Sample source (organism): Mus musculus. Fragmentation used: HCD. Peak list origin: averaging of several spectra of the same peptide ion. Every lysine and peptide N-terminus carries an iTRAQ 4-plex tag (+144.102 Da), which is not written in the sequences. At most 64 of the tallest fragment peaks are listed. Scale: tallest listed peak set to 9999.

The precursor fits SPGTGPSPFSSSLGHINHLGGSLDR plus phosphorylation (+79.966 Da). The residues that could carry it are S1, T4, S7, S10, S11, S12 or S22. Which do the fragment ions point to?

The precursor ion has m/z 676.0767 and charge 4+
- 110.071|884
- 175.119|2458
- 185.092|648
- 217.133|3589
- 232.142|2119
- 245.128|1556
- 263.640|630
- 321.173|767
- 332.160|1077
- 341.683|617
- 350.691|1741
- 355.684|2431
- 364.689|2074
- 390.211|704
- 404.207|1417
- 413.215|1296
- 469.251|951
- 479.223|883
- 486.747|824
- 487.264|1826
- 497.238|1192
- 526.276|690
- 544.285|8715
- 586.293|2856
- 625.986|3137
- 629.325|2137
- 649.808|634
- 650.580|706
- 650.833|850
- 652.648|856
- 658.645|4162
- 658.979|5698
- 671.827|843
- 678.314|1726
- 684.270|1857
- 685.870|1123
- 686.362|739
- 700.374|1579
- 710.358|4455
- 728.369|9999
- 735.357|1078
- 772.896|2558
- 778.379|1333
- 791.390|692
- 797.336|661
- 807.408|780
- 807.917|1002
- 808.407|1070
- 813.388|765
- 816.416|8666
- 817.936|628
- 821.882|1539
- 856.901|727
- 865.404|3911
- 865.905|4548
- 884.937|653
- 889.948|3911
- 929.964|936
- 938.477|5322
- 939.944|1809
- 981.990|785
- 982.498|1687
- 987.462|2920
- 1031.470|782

The location is S22: SPGTGPSPFSSSLGHINHLGGS[+79.9663]LDR. What is seen for y(11)^2 at 649.808, y(12)^2 at 678.314 and y(6) at 684.270 fits S22 and does not fit S12. The assignment to S22 agrees with y(12)^2 at 678.314, y(6) at 684.270 and y(14)^2 at 778.379, while the assignment to S11 does not. Putting the modification on S22 matches y(12)^2 at 678.314, y(6) at 684.270 and y(15)^2 at 821.882; putting it on S10 does not.

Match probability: 0.99
Annotated peaks: 175.119 [y(1)]; 684.270 [y(6)]; 649.808 [y(11)^2]; 678.314 [y(12)^2]; 778.379 [y(14)^2]; 821.882 [y(15)^2]; 865.404 [y(16)^2]; 987.462 [y(18)^2]; 658.645 [y(18)^3]; 232.142 [b(1)]; 487.264 [b(4)]; 544.285 [b(5)]; 728.369 [b(7)]; 586.293 [y(6)-98]; 629.325 [y(12)-98^2]; 685.870 [y(13)-98^2]; 772.896 [y(15)-98^2]; 816.416 [y(16)-98^2]; 889.948 [y(17)-98^2]; 938.477 [y(18)-98^2]; 981.990 [y(19)-98^2]; 469.251 [b(4)-18]; 526.276 [b(5)-18]; 710.358 [b(7)-18]; 807.408 [b(8)-18]; 700.374 [a(7)]; 671.827 [parent-17^4]; 185.092 [internal PS]; 217.133 [internal PF-28]; 245.128 [internal PF]; 332.160 [internal SPF]; 497.238 [internal PGTGPS]; 110.071 [immonium H]; 658.979 [y(18)^3 13C]; 686.362 [y(13)-98^2 13C]; 865.905 [y(16)^2 13C]; 982.498 [y(19)-98^2 13C]